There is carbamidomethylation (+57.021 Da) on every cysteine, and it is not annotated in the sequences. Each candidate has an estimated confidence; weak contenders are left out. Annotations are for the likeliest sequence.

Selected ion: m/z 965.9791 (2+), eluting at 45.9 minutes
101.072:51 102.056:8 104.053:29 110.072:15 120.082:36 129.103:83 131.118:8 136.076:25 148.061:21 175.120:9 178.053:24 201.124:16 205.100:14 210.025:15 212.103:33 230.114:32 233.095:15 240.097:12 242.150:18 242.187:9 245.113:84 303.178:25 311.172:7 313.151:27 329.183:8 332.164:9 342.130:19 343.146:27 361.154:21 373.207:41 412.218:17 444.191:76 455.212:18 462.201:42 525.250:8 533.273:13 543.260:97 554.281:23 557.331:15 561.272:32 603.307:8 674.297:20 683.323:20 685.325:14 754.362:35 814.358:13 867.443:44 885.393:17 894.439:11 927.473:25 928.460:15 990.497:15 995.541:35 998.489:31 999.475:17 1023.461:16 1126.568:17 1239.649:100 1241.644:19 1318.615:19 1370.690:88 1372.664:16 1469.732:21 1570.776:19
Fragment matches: y1 +E (148.061); y2 +P (245.113); y3 +K (373.207); y5 +AL (557.331); y11 (1239.649); y12 +M (1370.690); b2 +MT (233.095); b3 +Q (361.154); b4 +T (462.201); b5 +V (561.272); y9-H2O (995.541); b3-H2O (343.146); b4-H2O (444.191); b5-H2O (543.260); b6-H2O (674.297); a2 (205.100); a5 (533.273); TV internal (201.124); TQ-H2O internal (212.103); TQ internal (230.114); LK internal (242.187); QTV-H2O internal (311.172); QTV internal (329.183); TVM internal (332.164); PED internal (342.130); PEDL internal (455.212); PEDLV internal (554.281); PEDLVE internal (683.323); immonium Q (101.072); immonium E (102.056); immonium M (104.053)
Potential peptides:
1) MTQTVMPEDLVEALKPE (99%)
Formula: C83H139N19O29S2; Monoisotopic mass: 1929.9428 Da; From protein: Peroxisomal multifunctional enzyme type 2 (HSD17B4, P51659); Residues: 200-216; Species: Homo sapiens

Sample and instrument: Sample from Homo sapiens. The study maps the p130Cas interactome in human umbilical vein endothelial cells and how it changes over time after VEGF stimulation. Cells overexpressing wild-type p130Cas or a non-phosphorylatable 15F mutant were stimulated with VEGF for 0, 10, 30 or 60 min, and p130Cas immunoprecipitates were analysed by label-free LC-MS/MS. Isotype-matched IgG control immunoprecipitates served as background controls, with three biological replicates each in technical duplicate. Experimental condition: strain: HUVEC; material: endothelial cell lysate immunoprecipitate; treatment: VEGF; time: 60 min; extract: control IP (mouse IgG); method: nanoLC-MS/MS Q Exactive, label-free DDA. Fragmentation mode: HCD.